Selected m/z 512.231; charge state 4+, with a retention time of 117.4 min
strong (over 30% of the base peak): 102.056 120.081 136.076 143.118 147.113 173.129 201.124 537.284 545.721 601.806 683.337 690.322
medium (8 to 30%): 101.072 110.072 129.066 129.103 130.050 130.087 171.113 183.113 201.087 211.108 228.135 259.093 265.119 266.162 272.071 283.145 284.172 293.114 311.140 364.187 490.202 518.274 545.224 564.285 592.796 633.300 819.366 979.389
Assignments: 147.113 = y_1 | 284.172 = y_2 | 518.274 = y_4 | 633.300 = y_5 | 690.322 = y_6 | 819.366 = y_7 | 979.389 = y_8 | 490.202 = y_8 2+ | 201.124 = b_2 | 364.187 = b_3 | 129.103 = y_1-H2O | 130.087 = y_1-NH3 | 266.162 = y_2-H2O | 545.224 = y_9-H2O 2+ | 545.721 = y_9-NH3 2+ | 183.113 = b_2-H2O | 564.285 = b_5-H2O | 173.129 = a_2 | 201.087 = internal AE | 228.135 = internal VQ | 259.093 = internal EE | 283.145 = internal YF-CO | 311.140 = internal YF | 101.072 = Imm-Q | 102.056 = Imm-E | 110.072 = Imm-H | 120.081 = Imm-F | 136.076 = Imm-Y
Peptide: TVYFAEEVQC(+57.02)EGN(+0.98)SFHK
Reliability: 99%
Not ruled out: -
Mods: carbamidomethylation on C10 and deamidation on N13
Share of listed intensity explained: 71%
Backbone bonds with an ion: 9 of 16
Taxon: Homo sapiens
Neutral mass: 2044.895 Da
Residues the ladder does not order: T1-V2, F4-Q9, S14-F15

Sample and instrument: The sample comes from Homo sapiens. Enzyme used for proteolysis: trypsin. Fragmentation | HCD.